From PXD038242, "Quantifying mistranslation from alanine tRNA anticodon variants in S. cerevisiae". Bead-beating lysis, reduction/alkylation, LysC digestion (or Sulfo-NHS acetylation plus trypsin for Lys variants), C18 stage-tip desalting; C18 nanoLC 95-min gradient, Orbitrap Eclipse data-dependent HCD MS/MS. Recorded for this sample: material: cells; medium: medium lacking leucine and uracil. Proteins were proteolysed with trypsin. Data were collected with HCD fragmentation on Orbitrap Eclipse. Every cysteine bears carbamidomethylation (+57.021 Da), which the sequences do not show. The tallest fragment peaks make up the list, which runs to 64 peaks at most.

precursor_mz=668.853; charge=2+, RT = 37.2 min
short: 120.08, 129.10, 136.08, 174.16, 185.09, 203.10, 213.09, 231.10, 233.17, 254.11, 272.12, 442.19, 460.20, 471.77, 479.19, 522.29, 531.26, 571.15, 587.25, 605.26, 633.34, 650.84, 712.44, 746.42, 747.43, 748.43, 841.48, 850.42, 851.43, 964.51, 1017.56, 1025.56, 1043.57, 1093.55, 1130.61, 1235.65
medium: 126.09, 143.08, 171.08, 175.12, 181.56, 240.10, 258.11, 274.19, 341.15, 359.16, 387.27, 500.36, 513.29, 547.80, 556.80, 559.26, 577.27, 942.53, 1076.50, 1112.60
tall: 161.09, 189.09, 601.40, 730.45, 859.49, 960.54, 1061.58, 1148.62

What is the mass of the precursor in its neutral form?
Applying (m/z − 1.00728) × 2 yields 1335.691 Da.

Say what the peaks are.
175.12 [y1] | 274.19 [y2] | 387.27 [y3] | 500.36 [y4] | 601.40 [y5] | 730.45 [y6] | 859.49 [y7] | 960.54 [y8] | 1061.58 [y9] | 1148.62 [y10] | 1235.65 [y11] | 189.09 [b2] | 712.44 [y6-H2O] | 841.48 [y7-H2O] | 942.53 [y8-H2O] | 471.77 [y8-H2O++] | 1043.57 [y9-H2O] | 522.29 [y9-H2O++] | 1130.61 [y10-H2O] | 171.08 [b2-H2O] | 258.11 [b3-H2O] | 359.16 [b4-H2O] | 460.20 [b5-H2O] | 161.09 [a2] | 185.09 [internal-TT-H2O] | 203.10 [internal-TT] | 213.09 [internal-TE-H2O] | 231.10 [internal-TE]

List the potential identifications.
TSSTTEETILVR (prob. 99%)

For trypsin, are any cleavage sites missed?
Zero missed sites.

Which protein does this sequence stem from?
Ribosomal lysine N-methyltransferase 1 (RKM1, Q08961), residues 571 to 582.